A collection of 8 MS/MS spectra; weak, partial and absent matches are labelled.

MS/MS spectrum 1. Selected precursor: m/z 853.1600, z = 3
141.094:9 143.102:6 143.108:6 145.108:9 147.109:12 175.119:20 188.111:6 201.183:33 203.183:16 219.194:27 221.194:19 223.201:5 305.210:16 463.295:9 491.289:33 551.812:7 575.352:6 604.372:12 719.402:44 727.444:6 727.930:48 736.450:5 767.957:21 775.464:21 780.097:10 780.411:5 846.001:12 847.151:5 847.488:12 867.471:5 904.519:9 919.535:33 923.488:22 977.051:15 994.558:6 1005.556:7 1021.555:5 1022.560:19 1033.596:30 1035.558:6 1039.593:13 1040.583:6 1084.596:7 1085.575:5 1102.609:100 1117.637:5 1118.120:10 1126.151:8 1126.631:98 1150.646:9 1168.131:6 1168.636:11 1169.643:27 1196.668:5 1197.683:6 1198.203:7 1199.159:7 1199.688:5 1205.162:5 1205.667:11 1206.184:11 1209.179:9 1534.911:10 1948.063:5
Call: [+304.2054]-WLDFGVK[+304.2054]PTETVSSLLR as its M+1 isotope
Confidence: 0.99
PTMs: an iTRAQ 8-plex tag on the N-terminus and an iTRAQ 8-plex tag on K7
Bond coverage: 12 of 16
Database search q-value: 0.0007
Annotation:
141.094 9 n/a
143.102 6 n/a
143.108 6 n/a
145.108 9 n/a
147.109 12 n/a
175.119 20 y1
188.111 6 n/a
201.183 33 n/a
203.183 16 n/a
219.194 27 n/a
221.194 19 n/a
223.201 5 n/a
305.210 16 tag ion
463.295 9 a1
491.289 33 b1
551.812 7 y10^2+
575.352 6 y5
604.372 12 b2
719.402 44 b3
727.444 6 n/a
727.930 48 b7^2+
736.450 5 n/a
767.957 21 y11^2+
775.464 21 y7
780.097 10 n/a
780.411 5 n/a
846.001 12 y13^2+
847.151 5 p-17^3+
847.488 12 p-17^3+ isotope
867.471 5 n/a
904.519 9 y8
919.535 33 y14^2+
923.488 22 b5
977.051 15 y15^2+
994.558 6 n/a
1005.556 7 y9
1021.555 5 n/a
1022.560 19 b6
1033.596 30 y16^2+
1035.558 6 n/a
1039.593 13 n/a
1040.583 6 n/a
1084.596 7 y10-18
1085.575 5 y10-17
1102.609 100 y10
1117.637 5 n/a
1118.120 10 n/a
1126.151 8 n/a
1126.631 98 b15-17^2+
1150.646 9 n/a
1168.131 6 n/a
1168.636 11 n/a
1169.643 27 n/a
1196.668 5 n/a
1197.683 6 n/a
1198.203 7 n/a
1199.159 7 n/a
1199.688 5 n/a
1205.162 5 n/a
1205.667 11 n/a
1206.184 11 n/a
1209.179 9 n/a
1534.911 10 y11
1948.063 5 n/a

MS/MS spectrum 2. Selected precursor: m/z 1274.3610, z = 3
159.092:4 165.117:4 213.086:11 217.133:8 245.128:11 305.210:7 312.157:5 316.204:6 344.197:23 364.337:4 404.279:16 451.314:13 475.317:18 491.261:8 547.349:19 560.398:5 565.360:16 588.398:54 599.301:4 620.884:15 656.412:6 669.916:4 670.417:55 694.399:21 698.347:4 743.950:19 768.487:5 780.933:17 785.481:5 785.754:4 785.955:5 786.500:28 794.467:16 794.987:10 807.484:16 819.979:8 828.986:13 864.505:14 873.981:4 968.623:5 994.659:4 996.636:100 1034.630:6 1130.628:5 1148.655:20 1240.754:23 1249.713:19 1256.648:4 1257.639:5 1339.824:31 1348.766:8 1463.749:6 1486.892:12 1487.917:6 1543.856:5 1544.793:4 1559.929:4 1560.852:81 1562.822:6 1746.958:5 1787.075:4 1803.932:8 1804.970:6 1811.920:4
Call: [+304.2054]-VALPTPLPFVFTSAAEAGWPDVTGGNLIENK[+304.2054] as its M+1 isotope
Confidence: 0.99
PTMs: an iTRAQ 8-plex tag on the N-terminus and an iTRAQ 8-plex tag on K31
Bond coverage: 17 of 30
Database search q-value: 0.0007
Annotation:
159.092 4 imm(W)
165.117 4 n/a
213.086 11 int(PD)
217.133 8 int(PF-28)
245.128 11 int(PF)
305.210 7 tag ion
312.157 5 int(PDV)
316.204 6 n/a
344.197 23 int(PFV)
364.337 4 n/a
404.279 16 b1
451.314 13 y1
475.317 18 b2
491.261 8 int(PFVF)
547.349 19 y2-18
560.398 5 a3
565.360 16 y2
588.398 54 b3
599.301 4 n/a
620.884 15 n/a
656.412 6 n/a
669.916 4 n/a
670.417 55 n/a
694.399 21 y3
698.347 4 n/a
743.950 19 n/a
768.487 5 b5-18
780.933 17 y12^2+
785.481 5 n/a
785.754 4 n/a
785.955 5 n/a
786.500 28 b5
794.467 16 n/a
794.987 10 n/a
807.484 16 y4
819.979 8 n/a
828.986 13 n/a
864.505 14 n/a
873.981 4 n/a
968.623 5 n/a
994.659 4 n/a
996.636 100 b7
1034.630 6 n/a
1130.628 5 y8-18
1148.655 20 y8
1240.754 23 b9
1249.713 19 y9
1256.648 4 n/a
1257.639 5 n/a
1339.824 31 b10
1348.766 8 y10
1463.749 6 n/a
1486.892 12 b11
1487.917 6 n/a
1543.856 5 n/a
1544.793 4 n/a
1559.929 4 n/a
1560.852 81 y12
1562.822 6 n/a
1746.958 5 n/a
1787.075 4 n/a
1803.932 8 y14
1804.970 6 n/a
1811.920 4 n/a

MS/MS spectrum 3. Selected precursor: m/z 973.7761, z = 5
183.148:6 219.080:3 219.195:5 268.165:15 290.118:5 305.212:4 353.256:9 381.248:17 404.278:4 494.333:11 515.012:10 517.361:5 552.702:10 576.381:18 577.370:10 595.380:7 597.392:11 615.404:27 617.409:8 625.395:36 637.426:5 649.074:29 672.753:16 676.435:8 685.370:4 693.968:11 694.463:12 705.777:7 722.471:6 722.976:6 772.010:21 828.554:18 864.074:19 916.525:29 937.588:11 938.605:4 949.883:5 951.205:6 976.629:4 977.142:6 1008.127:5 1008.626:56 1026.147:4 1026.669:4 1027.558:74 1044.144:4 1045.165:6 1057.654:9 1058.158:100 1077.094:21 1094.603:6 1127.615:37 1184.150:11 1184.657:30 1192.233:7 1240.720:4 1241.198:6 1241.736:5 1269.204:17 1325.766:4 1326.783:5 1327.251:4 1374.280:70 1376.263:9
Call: [+304.2054]-VLPNK[+304.2054]LLGVLAM[+15.9949]AAVPLGLITVPFIENVNK[+304.2054]FQNPFR as its M+3 isotope
Confidence: 0.99
PTMs: an iTRAQ 8-plex tag on the N-terminus, an iTRAQ 8-plex tag on K5, oxidation on M12 and an iTRAQ 8-plex tag on K30
Bond coverage: 18 of 35
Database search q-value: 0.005
Annotation:
183.148 6 n/a
219.080 3 int(AM[+15.9949])
219.195 5 n/a
268.165 15 int(AVP)
290.118 5 int(AM[+15.9949]A)
305.212 4 tag ion
353.256 9 n/a
381.248 17 int(AVPL)
404.278 4 b1
494.333 11 int(PLGLI)
515.012 10 n/a
517.361 5 b2
552.702 10 n/a
576.381 18 n/a
577.370 10 n/a
595.380 7 int(PLGLIT)
597.392 11 n/a
615.404 27 n/a
617.409 8 n/a
625.395 36 n/a
637.426 5 b6^2+
649.074 29 n/a
672.753 16 n/a
676.435 8 n/a
685.370 4 y14^3+
693.968 11 b7^2+
694.463 12 n/a
705.777 7 n/a
722.471 6 b8^2+
722.976 6 b8^2+ isotope
772.010 21 b9^2+
828.554 18 b10^2+
864.074 19 b11^2+
916.525 29 y21^3+
937.588 11 b12^2+
938.605 4 n/a
949.883 5 n/a
951.205 6 n/a
976.629 4 n/a
977.142 6 n/a
1008.127 5 n/a
1008.626 56 b14^2+
1026.147 4 n/a
1026.669 4 n/a
1027.558 74 y14^2+
1044.144 4 n/a
1045.165 6 n/a
1057.654 9 n/a
1058.158 100 b15^2+
1077.094 21 y15^2+
1094.603 6 n/a
1127.615 37 y16^2+
1184.150 11 y17^2+
1184.657 30 y17^2+ isotope
1192.233 7 n/a
1240.720 4 y7
1241.198 6 n/a
1241.736 5 n/a
1269.204 17 y19^2+
1325.766 4 y20^2+
1326.783 5 n/a
1327.251 4 n/a
1374.280 70 y21^2+
1376.263 9 n/a

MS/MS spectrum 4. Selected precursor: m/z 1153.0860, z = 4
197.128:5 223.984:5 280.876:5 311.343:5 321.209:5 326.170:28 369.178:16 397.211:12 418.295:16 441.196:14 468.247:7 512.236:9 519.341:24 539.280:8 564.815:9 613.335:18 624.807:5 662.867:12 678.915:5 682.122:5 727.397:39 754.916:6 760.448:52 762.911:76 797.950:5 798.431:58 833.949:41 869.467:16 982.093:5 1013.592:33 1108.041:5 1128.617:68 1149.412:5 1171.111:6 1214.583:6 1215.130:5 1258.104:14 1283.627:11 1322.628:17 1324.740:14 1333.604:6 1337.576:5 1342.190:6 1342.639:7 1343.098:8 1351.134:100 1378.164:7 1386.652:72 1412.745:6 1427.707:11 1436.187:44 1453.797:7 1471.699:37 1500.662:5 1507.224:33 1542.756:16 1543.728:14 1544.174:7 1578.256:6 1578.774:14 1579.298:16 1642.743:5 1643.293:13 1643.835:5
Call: [+304.2054]-ITP[+15.9949]QPGVDPVEAAAAVAGESSTATWTVVWTDLLTAC[+57.0215]ERYR
Confidence: 0.35
Annotation:
197.128 5 n/a
223.984 5 n/a
280.876 5 n/a
311.343 5 n/a
321.209 5 n/a
326.170 28 int(PVE)
369.178 16 int(PGVD)
397.211 12 n/a
418.295 16 b1
441.196 14 int(DPVE)
468.247 7 int(PVEAA)
512.236 9 n/a
519.341 24 b2
539.280 8 int(PVEAAA)
564.815 9 n/a
613.335 18 n/a
624.807 5 n/a
662.867 12 n/a
678.915 5 n/a
682.122 5 n/a
727.397 39 n/a
754.916 6 n/a
760.448 52 b4
762.911 76 n/a
797.950 5 n/a
798.431 58 n/a
833.949 41 n/a
869.467 16 n/a
982.093 5 n/a
1013.592 33 b7
1108.041 5 n/a
1128.617 68 b8
1149.412 5 n/a
1171.111 6 n/a
1214.583 6 n/a
1215.130 5 n/a
1258.104 14 n/a
1283.627 11 n/a
1322.628 17 n/a
1324.740 14 b10
1333.604 6 n/a
1337.576 5 n/a
1342.190 6 n/a
1342.639 7 y23-18^2+
1343.098 8 n/a
1351.134 100 n/a
1378.164 7 y24-18^2+
1386.652 72 n/a
1412.745 6 n/a
1427.707 11 n/a
1436.187 44 n/a
1453.797 7 n/a
1471.699 37 n/a
1500.662 5 n/a
1507.224 33 n/a
1542.756 16 n/a
1543.728 14 n/a
1544.174 7 n/a
1578.256 6 n/a
1578.774 14 y29^2+
1579.298 16 n/a
1642.743 5 n/a
1643.293 13 y30^2+
1643.835 5 n/a

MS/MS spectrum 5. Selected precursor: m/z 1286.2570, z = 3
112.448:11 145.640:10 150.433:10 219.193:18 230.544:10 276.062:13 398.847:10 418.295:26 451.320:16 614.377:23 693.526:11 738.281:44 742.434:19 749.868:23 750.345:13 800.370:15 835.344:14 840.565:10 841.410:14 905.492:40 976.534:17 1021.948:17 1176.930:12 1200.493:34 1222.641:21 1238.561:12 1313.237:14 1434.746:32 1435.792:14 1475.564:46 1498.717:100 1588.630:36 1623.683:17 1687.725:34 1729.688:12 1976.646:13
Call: [+304.2054]-IM[+31.9898]MEDDEC[+57.0215]DLVGINAGSATPDYM[+15.9949]AYQYK[+304.2054]
Confidence: 0.20
Also possible: [+304.2054]-IMM[+31.9898]EDDEC[+57.0215]DLVGINAGSATPDYM[+15.9949]AYQYK[+304.2054] (0.15)
Annotation (best match):
112.448 11 n/a
145.640 10 n/a
150.433 10 n/a
219.193 18 n/a
230.544 10 n/a
276.062 13 int(C[+57.0215]D)
398.847 10 n/a
418.295 26 b1
451.320 16 y1
614.377 23 y2
693.526 11 n/a
738.281 44 n/a
742.434 19 y3
749.868 23 y9^2+
750.345 13 n/a
800.370 15 n/a
835.344 14 n/a
840.565 10 n/a
841.410 14 b4
905.492 40 y4
976.534 17 y5
1021.948 17 n/a
1176.930 12 n/a
1200.493 34 b7
1222.641 21 y7-64
1238.561 12 n/a
1313.237 14 n/a
1434.746 32 n/a
1435.792 14 n/a
1475.564 46 b9
1498.717 100 y9
1588.630 36 b10
1623.683 17 n/a
1687.725 34 b11
1729.688 12 n/a
1976.646 13 n/a

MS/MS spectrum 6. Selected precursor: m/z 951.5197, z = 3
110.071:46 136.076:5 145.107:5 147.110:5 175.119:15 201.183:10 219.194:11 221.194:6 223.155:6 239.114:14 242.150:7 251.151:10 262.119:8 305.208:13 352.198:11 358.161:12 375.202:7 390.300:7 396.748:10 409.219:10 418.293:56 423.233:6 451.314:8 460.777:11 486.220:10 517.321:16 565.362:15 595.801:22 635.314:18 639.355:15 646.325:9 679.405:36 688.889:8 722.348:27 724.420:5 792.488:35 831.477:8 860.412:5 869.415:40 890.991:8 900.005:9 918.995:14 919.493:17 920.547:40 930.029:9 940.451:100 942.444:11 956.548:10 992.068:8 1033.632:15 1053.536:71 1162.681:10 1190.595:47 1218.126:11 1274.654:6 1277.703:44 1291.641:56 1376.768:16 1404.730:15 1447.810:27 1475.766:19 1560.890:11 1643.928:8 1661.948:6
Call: [+304.2054]-IFNIQLEDVAITHLAFSPEYAR as its M+1 isotope
Confidence: 0.99
PTMs: an iTRAQ 8-plex tag on the N-terminus
Bond coverage: 19 of 21
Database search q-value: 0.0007
Annotation:
110.071 46 imm(H)
136.076 5 imm(Y)
145.107 5 n/a
147.110 5 n/a
175.119 15 y1
201.183 10 n/a
219.194 11 n/a
221.194 6 n/a
223.155 6 int(HL-28)
239.114 14 int(TH)
242.150 7 int(IQ)
251.151 10 int(HL)
262.119 8 int(FN)
305.208 13 n/a
352.198 11 int(ITH)
358.161 12 int(LED)
375.202 7 int(FNI)
390.300 7 a1
396.748 10 n/a
409.219 10 y3
418.293 56 b1
423.233 6 int(AITH)
451.314 8 n/a
460.777 11 n/a
486.220 10 int(QLED)
517.321 16 n/a
565.362 15 b2
595.801 22 y10^2+
635.314 18 y5
639.355 15 n/a
646.325 9 y11^2+
679.405 36 b3
688.889 8 n/a
722.348 27 y6
724.420 5 n/a
792.488 35 b4
831.477 8 n/a
860.412 5 n/a
869.415 40 y7
890.991 8 b13-18^2+
900.005 9 b13^2+
918.995 14 n/a
919.493 17 n/a
920.547 40 b5
930.029 9 n/a
940.451 100 y8
942.444 11 n/a
956.548 10 b14^2+
992.068 8 b15^2+
1033.632 15 b6
1053.536 71 y9
1162.681 10 b7
1190.595 47 y10
1218.126 11 n/a
1274.654 6 n/a
1277.703 44 b8
1291.641 56 y11
1376.768 16 b9
1404.730 15 y12
1447.810 27 b10
1475.766 19 y13
1560.890 11 b11
1643.928 8 b12-18
1661.948 6 b12

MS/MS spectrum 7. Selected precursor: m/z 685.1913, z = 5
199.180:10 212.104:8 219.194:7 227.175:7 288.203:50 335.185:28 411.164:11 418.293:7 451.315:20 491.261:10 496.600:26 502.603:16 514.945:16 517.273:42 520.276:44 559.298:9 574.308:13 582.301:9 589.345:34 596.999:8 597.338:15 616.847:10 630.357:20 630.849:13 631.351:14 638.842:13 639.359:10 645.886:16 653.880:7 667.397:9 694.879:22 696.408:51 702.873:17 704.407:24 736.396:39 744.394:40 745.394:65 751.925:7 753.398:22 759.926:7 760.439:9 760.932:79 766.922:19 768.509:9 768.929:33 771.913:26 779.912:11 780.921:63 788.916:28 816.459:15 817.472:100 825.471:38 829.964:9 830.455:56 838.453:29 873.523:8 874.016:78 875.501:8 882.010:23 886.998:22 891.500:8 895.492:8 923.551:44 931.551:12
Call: [+304.2054]-ISGSLH[+15.9949]M[+15.9949]TIQTAVLIETLK[+304.2054]DLGGDIR
Confidence: 0.30
Annotation:
199.180 10 int(LI-28)
212.104 8 n/a
219.194 7 n/a
227.175 7 int(LI)
288.203 50 y2
335.185 28 n/a
411.164 11 n/a
418.293 7 b1
451.315 20 n/a
491.261 10 n/a
496.600 26 n/a
502.603 16 n/a
514.945 16 n/a
517.273 42 y5
520.276 44 n/a
559.298 9 n/a
574.308 13 n/a
582.301 9 b8^2+
589.345 34 y8^2+
596.999 8 n/a
597.338 15 n/a
616.847 10 n/a
630.357 20 y6
630.849 13 n/a
631.351 14 n/a
638.842 13 b9^2+
639.359 10 n/a
645.886 16 y9^2+
653.880 7 n/a
667.397 9 n/a
694.879 22 n/a
696.408 51 y10^2+
702.873 17 b10^2+
704.407 24 n/a
736.396 39 n/a
744.394 40 b11-18^2+
745.394 65 n/a
751.925 7 y11-18^2+
753.398 22 b11^2+
759.926 7 n/a
760.439 9 n/a
760.932 79 y11^2+
766.922 19 n/a
768.509 9 n/a
768.929 33 n/a
771.913 26 n/a
779.912 11 b12-18^2+
780.921 63 n/a
788.916 28 b12^2+
816.459 15 n/a
817.472 100 y12^2+
825.471 38 n/a
829.964 9 n/a
830.455 56 n/a
838.453 29 b13^2+
873.523 8 n/a
874.016 78 y13^2+
875.501 8 n/a
882.010 23 n/a
886.998 22 n/a
891.500 8 n/a
895.492 8 n/a
923.551 44 y14^2+
931.551 12 n/a

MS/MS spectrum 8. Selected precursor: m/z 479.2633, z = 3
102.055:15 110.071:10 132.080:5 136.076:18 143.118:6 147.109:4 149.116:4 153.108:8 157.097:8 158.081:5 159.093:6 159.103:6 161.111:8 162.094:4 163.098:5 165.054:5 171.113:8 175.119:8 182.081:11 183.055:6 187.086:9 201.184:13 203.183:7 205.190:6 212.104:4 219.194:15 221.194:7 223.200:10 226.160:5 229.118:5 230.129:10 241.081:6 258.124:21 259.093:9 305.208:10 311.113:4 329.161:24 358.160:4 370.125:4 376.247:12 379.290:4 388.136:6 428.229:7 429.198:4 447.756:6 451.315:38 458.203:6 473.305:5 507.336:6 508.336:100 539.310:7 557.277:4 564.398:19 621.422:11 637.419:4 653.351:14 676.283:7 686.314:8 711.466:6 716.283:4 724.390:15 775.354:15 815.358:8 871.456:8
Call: AWAVEEEIGK[+304.2054]
Confidence: 0.99
PTMs: an iTRAQ 8-plex tag on K10
Bond coverage: 8 of 9
Annotation:
102.055 15 imm(E)
110.071 10 n/a
132.080 5 n/a
136.076 18 n/a
143.118 6 n/a
147.109 4 n/a
149.116 4 n/a
153.108 8 n/a
157.097 8 n/a
158.081 5 n/a
159.093 6 imm(W)
159.103 6 n/a
161.111 8 n/a
162.094 4 n/a
163.098 5 n/a
165.054 5 n/a
171.113 8 n/a
175.119 8 n/a
182.081 11 n/a
183.055 6 n/a
187.086 9 n/a
201.184 13 n/a
203.183 7 n/a
205.190 6 n/a
212.104 4 n/a
219.194 15 n/a
221.194 7 n/a
223.200 10 n/a
226.160 5 y1^2+
229.118 5 n/a
230.129 10 a2
241.081 6 n/a
258.124 21 b2
259.093 9 n/a
305.208 10 n/a
311.113 4 n/a
329.161 24 b3
358.160 4 int(VEE)
370.125 4 int(EEE-18)
376.247 12 n/a
379.290 4 n/a
388.136 6 int(EEE)
428.229 7 b4
429.198 4 int(AVEE)
447.756 6 n/a
451.315 38 y1
458.203 6 n/a
473.305 5 n/a
507.336 6 n/a
508.336 100 y2
539.310 7 n/a
557.277 4 b5
564.398 19 n/a
621.422 11 y3
637.419 4 n/a
653.351 14 n/a
676.283 7 n/a
686.314 8 b6
711.466 6 n/a
716.283 4 n/a
724.390 15 n/a
775.354 15 n/a
815.358 8 b7
871.456 8 n/a

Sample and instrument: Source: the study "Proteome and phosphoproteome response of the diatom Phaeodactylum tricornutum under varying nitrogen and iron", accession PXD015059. Taxonomy: Phaeodactylum tricornutum. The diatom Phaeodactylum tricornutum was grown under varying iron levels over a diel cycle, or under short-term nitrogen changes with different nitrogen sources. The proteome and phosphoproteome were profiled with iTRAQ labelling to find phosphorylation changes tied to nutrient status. Trypsin digestion, iTRAQ 8-plex labelling, fractionation, IMAC phosphopeptide enrichment for phospho runs, LC-MS/MS on LTQ Orbitrap Velos or Velos Pro. The digesting enzyme was trypsin. Analysis was carried out on LTQ Orbitrap Velos.